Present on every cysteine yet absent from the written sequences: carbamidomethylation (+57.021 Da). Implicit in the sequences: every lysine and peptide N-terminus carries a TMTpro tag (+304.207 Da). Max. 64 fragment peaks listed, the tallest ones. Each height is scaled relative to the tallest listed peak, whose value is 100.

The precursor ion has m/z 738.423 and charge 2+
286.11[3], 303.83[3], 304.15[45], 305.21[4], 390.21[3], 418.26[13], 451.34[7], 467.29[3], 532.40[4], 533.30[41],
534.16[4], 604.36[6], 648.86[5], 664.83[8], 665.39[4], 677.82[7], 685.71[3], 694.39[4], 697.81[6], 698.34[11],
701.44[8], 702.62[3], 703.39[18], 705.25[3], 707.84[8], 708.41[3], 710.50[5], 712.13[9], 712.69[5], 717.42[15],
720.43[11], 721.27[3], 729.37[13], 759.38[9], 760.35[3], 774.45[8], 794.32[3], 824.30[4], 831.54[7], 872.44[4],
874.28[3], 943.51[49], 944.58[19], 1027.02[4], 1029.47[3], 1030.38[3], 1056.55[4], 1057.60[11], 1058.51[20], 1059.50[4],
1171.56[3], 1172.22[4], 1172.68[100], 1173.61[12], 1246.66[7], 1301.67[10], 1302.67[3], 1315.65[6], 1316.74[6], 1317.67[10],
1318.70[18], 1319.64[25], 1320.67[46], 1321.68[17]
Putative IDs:
1) IDALGGLIDER | secure
Modifications: only the fixed ones; Chemical formula: C58[13C]7H111N15[15N]2O21; Explained intensity: 57%; Backbone bonds with an ion: 10 of 10; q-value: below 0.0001; From protein: Pigment protein (KY5_8117, A0A291QNQ0); Precursor neutral mass: 1474.831 Da
Explained peaks: y2-H2O = 286.11, y2 = 304.15, a1 = 390.21, b1 = 418.26, b2 = 533.30, b2 M+1 = 534.16, b3 = 604.36, b4 = 717.42, p-H2O++ = 729.37, y7 = 759.38, y7 M+1 = 760.35, b5 = 774.45, b6 = 831.54, y8 = 872.44, y9 = 943.51, b7 = 944.58, b8 = 1057.60, y10 = 1058.51, y10 M+1 = 1059.50, b9 = 1172.68, b9 M+1 = 1173.61, b10 = 1301.67, b10 M+1 = 1302.67

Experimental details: The sample under study is from Streptomyces formicae. The protease here was trypsin. Acquisition: CID on Orbitrap Eclipse. Fragments were measured at unit resolution, so match them within 0.5 m/z.